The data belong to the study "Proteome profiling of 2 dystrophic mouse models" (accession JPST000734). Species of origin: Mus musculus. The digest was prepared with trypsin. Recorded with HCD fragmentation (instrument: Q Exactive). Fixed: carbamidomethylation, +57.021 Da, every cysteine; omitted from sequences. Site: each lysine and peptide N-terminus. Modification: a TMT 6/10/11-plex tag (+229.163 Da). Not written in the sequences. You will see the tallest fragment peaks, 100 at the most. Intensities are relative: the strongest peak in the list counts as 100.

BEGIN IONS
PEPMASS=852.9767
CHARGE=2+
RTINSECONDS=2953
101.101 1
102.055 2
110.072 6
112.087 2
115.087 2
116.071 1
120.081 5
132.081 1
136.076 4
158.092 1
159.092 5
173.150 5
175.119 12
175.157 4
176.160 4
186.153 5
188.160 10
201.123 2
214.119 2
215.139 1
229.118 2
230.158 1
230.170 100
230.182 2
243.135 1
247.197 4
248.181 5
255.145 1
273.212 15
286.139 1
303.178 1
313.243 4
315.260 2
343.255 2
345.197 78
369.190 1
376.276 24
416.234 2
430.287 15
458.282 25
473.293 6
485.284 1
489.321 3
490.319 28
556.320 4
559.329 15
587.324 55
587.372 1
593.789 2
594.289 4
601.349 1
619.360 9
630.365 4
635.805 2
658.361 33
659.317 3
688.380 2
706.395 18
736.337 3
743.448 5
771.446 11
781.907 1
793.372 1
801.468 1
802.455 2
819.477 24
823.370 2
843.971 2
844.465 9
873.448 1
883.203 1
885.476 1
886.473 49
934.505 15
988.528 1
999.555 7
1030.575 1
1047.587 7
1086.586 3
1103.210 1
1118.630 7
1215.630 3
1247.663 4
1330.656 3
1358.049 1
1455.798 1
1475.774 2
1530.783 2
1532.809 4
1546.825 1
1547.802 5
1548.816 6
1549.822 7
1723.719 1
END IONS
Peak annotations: 102.055 (immonium E), 201.123 (int LS), 215.139 (int LE-CO), 229.118 (int LD), 230.170 (intact tag), 243.135 (int LE), 345.197 (b1), 376.276 (y1), 430.287 (a2), 458.282 (b2), 473.293 (y2-NH3), 490.319 (y2), 559.329 (a3), 587.324 (b3), 601.349 (y3-H2O), 619.360 (y3), 630.365 (a4), 658.361 (b4), 688.380 (y4-H2O), 706.395 (y4), 743.448 (a5), 771.446 (b5), 801.468 (y5-H2O), 802.455 (y5-NH3), 819.477 (y5), 843.971 (parent-H2O(2+)), 844.465 (parent-NH3(2+)), 886.473 (b6), 934.505 (y6), 999.555 (b7), 1047.587 (y7), 1086.586 (b8), 1118.630 (y8), 1215.630 (b9), 1247.663 (y9)
Peptide candidates:
#1 DLEALDLSENK	high, 99%
Theoretical neutral mass: 1703.9347 Da | Mass error: +2.4 ppm | Share of listed intensity explained: 76% | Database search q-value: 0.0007 | Taxon: Mus musculus | Observed mass: 1703.939 Da